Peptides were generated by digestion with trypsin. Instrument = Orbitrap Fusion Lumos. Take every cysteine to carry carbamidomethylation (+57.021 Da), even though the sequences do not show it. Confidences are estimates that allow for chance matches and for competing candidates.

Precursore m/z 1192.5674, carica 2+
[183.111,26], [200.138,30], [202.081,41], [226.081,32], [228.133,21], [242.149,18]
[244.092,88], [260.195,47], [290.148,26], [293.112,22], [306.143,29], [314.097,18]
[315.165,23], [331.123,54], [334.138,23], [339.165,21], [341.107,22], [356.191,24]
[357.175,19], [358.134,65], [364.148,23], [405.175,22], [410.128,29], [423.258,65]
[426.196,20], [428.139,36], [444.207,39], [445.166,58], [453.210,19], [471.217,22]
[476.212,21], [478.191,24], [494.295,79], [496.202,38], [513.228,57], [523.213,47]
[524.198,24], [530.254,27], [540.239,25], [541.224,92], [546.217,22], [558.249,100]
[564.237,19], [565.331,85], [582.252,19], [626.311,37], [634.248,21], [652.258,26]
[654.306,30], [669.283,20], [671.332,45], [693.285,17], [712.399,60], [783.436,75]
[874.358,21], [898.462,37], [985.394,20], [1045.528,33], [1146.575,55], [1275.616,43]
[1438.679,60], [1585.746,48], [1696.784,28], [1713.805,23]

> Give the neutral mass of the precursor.
2383.120 Da, calculated as (m/z − 1.00728) × 2.

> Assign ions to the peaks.
mz,ion
183.11,b2-H2O
200.14,int. NI-CO
202.08,int. SN
226.08,int. NE-H2O
228.13,int. NI
242.15,int. IQ
244.09,int. NE
260.20,y2
290.15,int. AFA
293.11,int. YE
306.14,int. AAY
315.17,b3
331.12,int. SNE
334.14,int. FDA
339.17,int. ENI-H2O
356.19,int. NIQ
357.18,int. ENI
358.13,int. NEN
364.15,int. TFD
405.18,int. DAFA
423.26,y3
426.20,b4-H2O
444.21,b4
445.17,int. SNEN
453.21,int. FAAY
471.22,int. NENI
494.30,y4
530.25,a5
540.24,b5-H2O
541.22,b5-NH3
558.25,b5
565.33,y5
654.31,b6-NH3
671.33,b6
712.40,y6
783.44,y7
898.46,y8
1045.53,y9
1146.58,y10
1275.62,y11
1438.68,y12
1585.75,y13
1696.78,y14-NH3
1713.81,y14

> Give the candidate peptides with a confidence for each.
{"ISNENIQFYETFDAFAAYLK": 0.99}

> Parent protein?
UDP-N-acetylmuramoyl-tripeptide--D-alanyl-D-alanine ligase (murF, A5FJN0), residues 382 to 401.

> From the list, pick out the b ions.
b3, b4, b5 and b6.

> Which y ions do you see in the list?
y2, y3, y4, y5, y6, y7, y8, y9, y10, y11, y12, y13 and y14.